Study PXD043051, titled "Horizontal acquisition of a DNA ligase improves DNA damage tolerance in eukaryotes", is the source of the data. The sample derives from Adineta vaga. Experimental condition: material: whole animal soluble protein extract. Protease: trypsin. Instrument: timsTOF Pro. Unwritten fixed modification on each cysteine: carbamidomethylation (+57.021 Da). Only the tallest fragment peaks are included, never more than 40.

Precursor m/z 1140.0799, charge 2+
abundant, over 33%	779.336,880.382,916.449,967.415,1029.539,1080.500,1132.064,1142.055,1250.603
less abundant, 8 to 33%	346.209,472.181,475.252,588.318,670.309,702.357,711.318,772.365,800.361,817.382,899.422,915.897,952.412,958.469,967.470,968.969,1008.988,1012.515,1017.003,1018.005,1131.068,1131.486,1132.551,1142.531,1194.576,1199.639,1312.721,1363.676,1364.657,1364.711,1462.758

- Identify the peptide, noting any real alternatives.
  FVVQNNDVIGLLSTGCSEAQK
P(correct): 99%

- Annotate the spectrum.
  346.209 [b3]; 472.181 [QNND internal]; 475.252 [y4]; 588.318 [b5]; 702.357 [b6]; 779.336 [y7]; 800.361 [b7-17]; 817.382 [b7]; 880.382 [y8]; 899.422 [b8-17]; 916.449 [b8]; 958.469 [y18-18^2]; 967.415 [y9]; 967.470 [y18^2]; 1012.515 [b9-17]; 1017.003 [y19^2]; 1029.539 [b9]; 1080.500 [y10]; 1131.068 [parent-18^2]; 1199.639 [b11]; 1250.603 [y12]; 1312.721 [b12]; 1363.676 [y13]; 1462.758 [y14]

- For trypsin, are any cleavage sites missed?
  It has none.

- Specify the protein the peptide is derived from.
  Protein-serine/threonine kinase (KXQ929_LOCUS23492, A0A819FT98, Adineta steineri), residues 141 to 161; the same sequence is also encoded elsewhere (other genes: 3).

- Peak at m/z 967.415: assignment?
  For m/z 967.415, the assignment is y9: the last 9 residues (STGCSEAQK), charge 1+.

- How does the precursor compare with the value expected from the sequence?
  The m/z calculates to 1140.0704, so the error is +8.3 ppm.